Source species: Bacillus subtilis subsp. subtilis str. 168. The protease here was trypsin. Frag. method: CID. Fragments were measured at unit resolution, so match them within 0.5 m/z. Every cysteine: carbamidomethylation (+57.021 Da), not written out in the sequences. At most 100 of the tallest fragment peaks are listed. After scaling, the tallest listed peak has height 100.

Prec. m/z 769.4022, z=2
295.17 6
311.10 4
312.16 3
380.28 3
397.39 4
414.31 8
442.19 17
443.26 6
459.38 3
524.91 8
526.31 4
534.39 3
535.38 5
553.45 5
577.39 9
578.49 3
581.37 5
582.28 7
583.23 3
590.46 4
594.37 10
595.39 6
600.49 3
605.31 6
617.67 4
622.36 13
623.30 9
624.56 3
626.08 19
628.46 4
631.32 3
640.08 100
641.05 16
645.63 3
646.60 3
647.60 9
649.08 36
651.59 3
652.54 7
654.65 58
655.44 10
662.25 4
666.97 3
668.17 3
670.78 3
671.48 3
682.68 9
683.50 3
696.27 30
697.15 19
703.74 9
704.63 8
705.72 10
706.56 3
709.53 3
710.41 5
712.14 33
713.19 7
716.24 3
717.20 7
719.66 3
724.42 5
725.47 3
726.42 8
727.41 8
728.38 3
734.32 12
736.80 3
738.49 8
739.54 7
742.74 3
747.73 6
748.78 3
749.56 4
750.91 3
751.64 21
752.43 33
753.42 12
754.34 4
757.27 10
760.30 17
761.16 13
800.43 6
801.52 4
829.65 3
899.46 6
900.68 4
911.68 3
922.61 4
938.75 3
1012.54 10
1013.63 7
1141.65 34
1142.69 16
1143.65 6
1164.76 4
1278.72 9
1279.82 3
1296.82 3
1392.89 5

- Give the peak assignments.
  397.39 -> y(3); 526.31 -> y(4); 738.49 -> y(6); 938.75 -> y(8); 654.65 -> y(12)++; 712.14 -> y(13)++; 600.49 -> b(6); 671.48 -> b(7); 800.43 -> b(8); 899.46 -> b(9); 1012.54 -> b(10); 1141.65 -> b(11); 1278.72 -> b(12); 640.08 -> b(12)++; 696.27 -> b(13)++; 380.28 -> y(3)-NH3; 622.36 -> y(5)-NH3; 582.28 -> b(6)-H2O; 760.30 -> parent-H2O++; 801.52 -> b(8) iso1; 1013.63 -> b(10) iso1; 1142.69 -> b(11) iso1; 1279.82 -> b(12) iso1

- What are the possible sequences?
  DDAAARAEVLEHIK, probability 0.99